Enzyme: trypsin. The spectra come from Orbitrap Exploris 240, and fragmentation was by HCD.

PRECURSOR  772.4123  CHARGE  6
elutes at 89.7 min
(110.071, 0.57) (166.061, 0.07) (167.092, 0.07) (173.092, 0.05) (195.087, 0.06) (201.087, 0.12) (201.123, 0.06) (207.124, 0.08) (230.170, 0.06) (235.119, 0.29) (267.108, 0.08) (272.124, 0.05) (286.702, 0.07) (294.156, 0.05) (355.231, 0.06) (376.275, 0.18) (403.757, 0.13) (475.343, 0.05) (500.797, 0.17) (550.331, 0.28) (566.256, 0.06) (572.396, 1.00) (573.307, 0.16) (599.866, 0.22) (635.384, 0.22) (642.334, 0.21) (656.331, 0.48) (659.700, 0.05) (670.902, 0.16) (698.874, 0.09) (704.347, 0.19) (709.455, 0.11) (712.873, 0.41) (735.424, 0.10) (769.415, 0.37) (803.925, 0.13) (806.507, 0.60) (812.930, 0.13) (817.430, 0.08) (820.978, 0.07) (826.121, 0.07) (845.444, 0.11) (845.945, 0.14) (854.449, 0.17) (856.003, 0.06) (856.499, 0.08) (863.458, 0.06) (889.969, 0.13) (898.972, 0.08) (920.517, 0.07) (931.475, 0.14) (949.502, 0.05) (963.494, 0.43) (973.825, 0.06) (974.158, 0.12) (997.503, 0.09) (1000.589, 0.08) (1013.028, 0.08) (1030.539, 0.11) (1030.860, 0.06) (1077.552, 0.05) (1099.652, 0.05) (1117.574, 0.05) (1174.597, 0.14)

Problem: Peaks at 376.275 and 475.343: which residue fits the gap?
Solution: The observed gap, 99.068, agrees with the residue mass of valine (V), 99.068.

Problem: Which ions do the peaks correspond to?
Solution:
immonium H 110.071
int. GH-CO 167.092
int. TA 173.092
int. GH 195.087
int. AE 201.087
int. LS 201.123
int. HP-CO 207.124
intact tag 230.170
int. HP 235.119
int. EH 267.108
int. AEA 272.124
y3 2+ 286.702
int. VGH 294.156
y4 2+ 355.231
y1 376.275
y5 2+ 403.757
y2 475.343
y7 2+ 500.797
y8 2+ 550.331
y3 572.396
b3 573.307
y9 2+ 599.866
y10 2+ 635.384
b10 2+ 656.331
y17 3+ 659.700
y11 2+ 670.902
b4 704.347
y4 709.455
b11 2+ 712.873
y12 2+ 735.424
b12 2+ 769.415
b13-H2O 2+ 803.925
y5 806.507
b13 2+ 812.930
b5 817.430
y22 3+ 826.121
b14-H2O 2+ 854.449
b14 2+ 863.458
b15-H2O 2+ 889.969
b15 2+ 898.972
y16 2+ 920.517
b6 931.475
b16 2+ 963.494
b25 3+ 973.825
b25 3+ M+1 974.158
b26 3+ 997.503
y7 1000.589
b17 2+ 1013.028
b7 1030.539
b18 2+ 1077.552
y8 1099.652
b8 1117.574
b9 1174.597

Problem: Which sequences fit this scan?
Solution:
1) [TMT6plex]-IDDMLNVSGHLLSTAEVESALVEHEAVAEAAVVGHPHPVK[TMT6plex] [near certain]